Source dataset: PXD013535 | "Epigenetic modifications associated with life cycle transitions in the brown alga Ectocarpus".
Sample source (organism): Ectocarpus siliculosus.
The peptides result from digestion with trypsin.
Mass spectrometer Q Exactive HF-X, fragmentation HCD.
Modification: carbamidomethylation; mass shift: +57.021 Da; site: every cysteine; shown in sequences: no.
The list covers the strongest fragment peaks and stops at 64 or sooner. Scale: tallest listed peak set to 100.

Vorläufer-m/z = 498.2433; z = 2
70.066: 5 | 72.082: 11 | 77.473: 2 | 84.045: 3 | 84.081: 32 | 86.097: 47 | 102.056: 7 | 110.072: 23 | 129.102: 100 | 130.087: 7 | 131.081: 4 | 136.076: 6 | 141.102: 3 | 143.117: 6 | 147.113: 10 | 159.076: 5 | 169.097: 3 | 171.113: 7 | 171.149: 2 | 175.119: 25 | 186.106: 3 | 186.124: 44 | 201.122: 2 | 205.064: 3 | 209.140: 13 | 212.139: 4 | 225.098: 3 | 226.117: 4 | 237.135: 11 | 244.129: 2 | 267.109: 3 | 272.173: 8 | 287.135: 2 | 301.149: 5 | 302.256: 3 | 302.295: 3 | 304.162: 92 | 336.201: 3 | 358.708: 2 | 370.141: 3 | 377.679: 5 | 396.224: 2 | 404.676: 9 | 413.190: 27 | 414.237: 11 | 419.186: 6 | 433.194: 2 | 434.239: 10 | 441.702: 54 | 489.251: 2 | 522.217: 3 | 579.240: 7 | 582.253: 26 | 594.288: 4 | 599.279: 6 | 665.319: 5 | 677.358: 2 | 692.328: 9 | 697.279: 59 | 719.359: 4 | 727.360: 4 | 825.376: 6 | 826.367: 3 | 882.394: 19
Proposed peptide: LGKDYDER
ID confidence: 0.99
Calculated mass: 994.4720 Da
Precursor error: +0.1 ppm
Share of listed intensity explained: 63%
Bonds covered: 7 of 7
Source protein: Prohibitin (Phb2, D7G0Y3)
Residues: 160-167
Observed mass: 994.472 Da
Residues the ladder does not order: none
Explained peaks: 175.119 [y1] | 304.162 [y2] | 419.186 [y3] | 582.253 [y4] | 697.279 [y5] | 825.376 [y6] | 413.190 [y6++] | 882.394 [y7] | 441.702 [y7++] | 171.113 [b2] | 414.237 [b4] | 692.328 [b6] | 287.135 [y2-NH3] | 404.676 [y6-NH3++] | 396.224 [b4-H2O] | 143.117 [a2] | 186.124 [internal GK] | 244.129 [internal KD] | 301.149 [internal GKD] | 522.217 [internal KDYD] | 84.045 [imm E-H2O] | 84.081 [imm K-NH3] | 86.097 [imm L/I] | 102.056 [imm E] | 136.076 [imm Y]